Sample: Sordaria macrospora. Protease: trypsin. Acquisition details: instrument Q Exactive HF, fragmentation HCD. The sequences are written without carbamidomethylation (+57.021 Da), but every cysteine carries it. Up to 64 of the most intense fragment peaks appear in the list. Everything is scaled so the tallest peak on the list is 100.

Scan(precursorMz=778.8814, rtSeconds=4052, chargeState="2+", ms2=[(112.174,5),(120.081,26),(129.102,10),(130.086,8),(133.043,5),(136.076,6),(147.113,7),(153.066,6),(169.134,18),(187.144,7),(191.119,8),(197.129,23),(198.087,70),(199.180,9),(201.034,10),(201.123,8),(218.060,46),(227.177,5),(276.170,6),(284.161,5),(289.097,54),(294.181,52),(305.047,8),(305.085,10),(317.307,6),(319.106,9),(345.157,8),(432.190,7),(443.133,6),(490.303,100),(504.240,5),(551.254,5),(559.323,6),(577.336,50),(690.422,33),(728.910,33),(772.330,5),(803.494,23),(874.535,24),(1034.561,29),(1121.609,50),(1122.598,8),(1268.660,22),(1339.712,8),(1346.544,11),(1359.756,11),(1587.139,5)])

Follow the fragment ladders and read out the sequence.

The precursor appears at m/z 778.8814 with charge 2+; its neutral mass is 1555.748 Da.

The y series is read from the C-terminus and starts from water plus a proton (19.018):
y1 147.113: +128.095 = K
y2 294.181: +147.068 = F
y4 490.303: +196.122 = a gap (could be P + V, in either order)
y5 577.336: +87.033 = S
y6 690.422: +113.086 = L/I
y7 803.494: +113.072 = L/I
y8 874.535: +71.041 = A
y9 1034.561: +160.026 = C(+57.02)
y10 1121.609: +87.048 = S
y11 1268.660: +147.051 = F
y12 1339.712: +71.052 = A
Final y -> MH+: 217.04 = a gap (could be C(+57.02) + G, in either order)

b ions in order from the N-terminus, measured from a proton (1.007):
b2 218.060: +217.053 = a gap (could be C(+57.02) + G, in either order)
b3 289.097: +71.037 = A

From these steps alone: {217.053}AFSCALLS{196.122}FK. L = Leu or Ile.

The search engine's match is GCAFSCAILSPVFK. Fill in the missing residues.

GC[+57.0215] accounts for the 217.053 gap (calc. 217.052).
PV accounts for the 196.122 gap (calc. 196.121).
Peptide mass: 1555.753 Da (calculated).

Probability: 0.99
Assigned peaks:
147.113 → y1+
294.181 → y2+
490.303 → y4+
577.336 → y5+
690.422 → y6+
803.494 → y7+
874.535 → y8+
1034.561 → y9+
1121.609 → y10+
1268.660 → y11+
1339.712 → y12+
218.060 → b2+
289.097 → b3+
129.102 → y1-H2O+
130.086 → y1-NH3+
276.170 → y2-H2O+
559.323 → y5-H2O+
169.134 → internal PV-CO
197.129 → internal PV
199.180 → internal IL-CO
201.123 → internal LS
227.177 → internal IL
284.161 → internal SPV
319.106 → internal SCA
345.157 → internal CAI
432.190 → internal SCAI
120.081 → F immonium
133.043 → C(cam) immonium